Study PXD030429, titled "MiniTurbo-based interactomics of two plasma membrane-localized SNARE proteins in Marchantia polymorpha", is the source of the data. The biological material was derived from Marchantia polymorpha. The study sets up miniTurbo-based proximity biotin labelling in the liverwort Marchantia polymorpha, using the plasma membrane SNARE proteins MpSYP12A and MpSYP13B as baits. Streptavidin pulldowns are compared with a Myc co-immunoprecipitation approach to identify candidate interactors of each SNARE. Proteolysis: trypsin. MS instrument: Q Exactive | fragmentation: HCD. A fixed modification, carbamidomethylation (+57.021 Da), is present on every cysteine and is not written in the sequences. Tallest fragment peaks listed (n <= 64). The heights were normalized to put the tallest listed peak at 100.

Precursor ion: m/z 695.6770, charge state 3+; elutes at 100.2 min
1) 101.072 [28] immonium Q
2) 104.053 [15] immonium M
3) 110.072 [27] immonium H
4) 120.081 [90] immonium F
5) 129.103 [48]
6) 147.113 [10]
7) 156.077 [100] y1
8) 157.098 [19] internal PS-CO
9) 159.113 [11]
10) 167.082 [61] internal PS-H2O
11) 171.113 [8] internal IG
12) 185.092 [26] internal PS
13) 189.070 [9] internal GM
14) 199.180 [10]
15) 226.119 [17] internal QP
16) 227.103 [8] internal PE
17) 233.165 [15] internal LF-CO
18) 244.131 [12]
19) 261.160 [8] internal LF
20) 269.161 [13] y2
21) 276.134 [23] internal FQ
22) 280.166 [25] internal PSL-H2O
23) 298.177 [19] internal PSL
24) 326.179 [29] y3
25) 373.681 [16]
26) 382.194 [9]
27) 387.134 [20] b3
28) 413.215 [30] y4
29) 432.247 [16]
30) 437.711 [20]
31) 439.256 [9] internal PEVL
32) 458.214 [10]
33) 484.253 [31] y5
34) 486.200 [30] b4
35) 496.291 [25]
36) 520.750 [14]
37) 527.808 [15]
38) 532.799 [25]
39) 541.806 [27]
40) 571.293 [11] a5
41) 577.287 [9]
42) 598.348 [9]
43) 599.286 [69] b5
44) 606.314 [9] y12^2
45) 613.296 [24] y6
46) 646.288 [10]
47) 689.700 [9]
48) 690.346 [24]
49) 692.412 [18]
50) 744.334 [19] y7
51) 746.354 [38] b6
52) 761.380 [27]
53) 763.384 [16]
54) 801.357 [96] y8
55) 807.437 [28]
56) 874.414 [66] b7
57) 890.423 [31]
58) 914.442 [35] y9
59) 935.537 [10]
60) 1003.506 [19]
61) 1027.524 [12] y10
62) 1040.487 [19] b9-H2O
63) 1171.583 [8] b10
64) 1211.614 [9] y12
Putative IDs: {"CPEVLFQPSLIGMEASGIH": "99%"}
Modifications: only the fixed ones | Elemental formula: C92H145N23O28S2 | Calculated mass: 2084.0071 Da | Intensity explained: 69% | Bond coverage: 15 of 18 | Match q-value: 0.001 | Cleavage: one end was not made by the enzyme